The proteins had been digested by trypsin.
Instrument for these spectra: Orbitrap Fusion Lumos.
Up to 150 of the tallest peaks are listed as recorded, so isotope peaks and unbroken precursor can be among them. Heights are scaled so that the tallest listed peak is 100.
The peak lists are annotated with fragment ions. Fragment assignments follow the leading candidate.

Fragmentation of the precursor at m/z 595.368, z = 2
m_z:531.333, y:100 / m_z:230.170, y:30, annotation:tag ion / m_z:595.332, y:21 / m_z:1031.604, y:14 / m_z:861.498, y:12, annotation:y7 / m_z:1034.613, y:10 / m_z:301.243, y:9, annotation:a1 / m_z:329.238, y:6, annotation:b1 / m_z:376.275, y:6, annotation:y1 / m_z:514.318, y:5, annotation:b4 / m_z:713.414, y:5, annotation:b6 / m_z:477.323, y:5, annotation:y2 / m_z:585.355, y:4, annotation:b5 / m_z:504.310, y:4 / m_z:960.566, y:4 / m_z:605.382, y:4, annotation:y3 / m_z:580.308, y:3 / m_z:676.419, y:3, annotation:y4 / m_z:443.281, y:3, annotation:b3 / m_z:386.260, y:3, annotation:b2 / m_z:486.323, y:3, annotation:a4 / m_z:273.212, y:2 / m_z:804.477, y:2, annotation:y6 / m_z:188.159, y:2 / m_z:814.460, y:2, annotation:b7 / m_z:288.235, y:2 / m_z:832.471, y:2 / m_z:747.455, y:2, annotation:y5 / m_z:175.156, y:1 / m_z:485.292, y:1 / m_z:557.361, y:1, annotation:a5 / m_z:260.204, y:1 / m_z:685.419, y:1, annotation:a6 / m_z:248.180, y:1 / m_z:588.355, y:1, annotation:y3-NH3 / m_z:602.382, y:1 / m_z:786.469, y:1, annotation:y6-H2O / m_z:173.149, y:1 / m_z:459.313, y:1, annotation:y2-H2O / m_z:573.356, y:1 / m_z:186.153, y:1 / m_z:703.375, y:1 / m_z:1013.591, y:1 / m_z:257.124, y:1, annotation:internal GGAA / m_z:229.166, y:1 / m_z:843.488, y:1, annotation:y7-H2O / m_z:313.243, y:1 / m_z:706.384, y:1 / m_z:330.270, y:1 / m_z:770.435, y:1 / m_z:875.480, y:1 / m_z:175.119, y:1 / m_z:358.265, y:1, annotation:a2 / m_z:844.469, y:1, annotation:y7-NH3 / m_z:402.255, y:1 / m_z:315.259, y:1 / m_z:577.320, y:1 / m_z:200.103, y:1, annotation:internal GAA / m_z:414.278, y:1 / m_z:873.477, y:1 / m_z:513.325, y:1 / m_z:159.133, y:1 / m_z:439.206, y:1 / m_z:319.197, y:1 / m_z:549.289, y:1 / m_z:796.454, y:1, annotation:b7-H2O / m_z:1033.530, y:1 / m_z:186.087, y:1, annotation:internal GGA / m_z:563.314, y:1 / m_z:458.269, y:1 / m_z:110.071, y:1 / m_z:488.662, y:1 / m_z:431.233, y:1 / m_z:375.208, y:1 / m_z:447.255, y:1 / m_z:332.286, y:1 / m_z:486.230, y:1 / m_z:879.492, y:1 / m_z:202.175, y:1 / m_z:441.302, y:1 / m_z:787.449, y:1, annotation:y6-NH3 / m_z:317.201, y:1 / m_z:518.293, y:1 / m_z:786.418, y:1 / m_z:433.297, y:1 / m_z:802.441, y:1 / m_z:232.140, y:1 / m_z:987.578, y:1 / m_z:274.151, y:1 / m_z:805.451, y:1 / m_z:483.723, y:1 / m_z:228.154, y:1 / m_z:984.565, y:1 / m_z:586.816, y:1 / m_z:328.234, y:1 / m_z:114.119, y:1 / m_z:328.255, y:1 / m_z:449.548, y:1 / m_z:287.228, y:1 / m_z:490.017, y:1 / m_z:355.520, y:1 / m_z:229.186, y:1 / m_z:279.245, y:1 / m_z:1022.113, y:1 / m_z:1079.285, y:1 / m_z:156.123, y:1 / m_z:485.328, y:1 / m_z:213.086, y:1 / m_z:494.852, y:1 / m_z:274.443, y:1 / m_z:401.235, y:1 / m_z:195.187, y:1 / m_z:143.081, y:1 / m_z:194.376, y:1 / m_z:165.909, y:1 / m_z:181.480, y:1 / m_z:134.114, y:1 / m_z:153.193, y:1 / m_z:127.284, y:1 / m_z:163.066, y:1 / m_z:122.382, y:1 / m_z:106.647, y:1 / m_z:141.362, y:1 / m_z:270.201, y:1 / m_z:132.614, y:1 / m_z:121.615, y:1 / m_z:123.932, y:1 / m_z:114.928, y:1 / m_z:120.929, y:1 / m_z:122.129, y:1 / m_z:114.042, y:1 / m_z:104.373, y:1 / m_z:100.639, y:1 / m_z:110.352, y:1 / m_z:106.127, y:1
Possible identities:
1) (tmt)-VGGAAQTK(tmt) | 99%
PTMs: a TMT 6/10/11-plex tag on the N-terminus and a TMT 6/10/11-plex tag on K8
Chemical formula: C46[13C]8H94N12[15N]2O15
Theoretical neutral mass: 1188.7232 Da
Share of listed intensity explained: 36%
Bonds covered: 7 of 7
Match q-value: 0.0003
Neutral mass: 1188.721 Da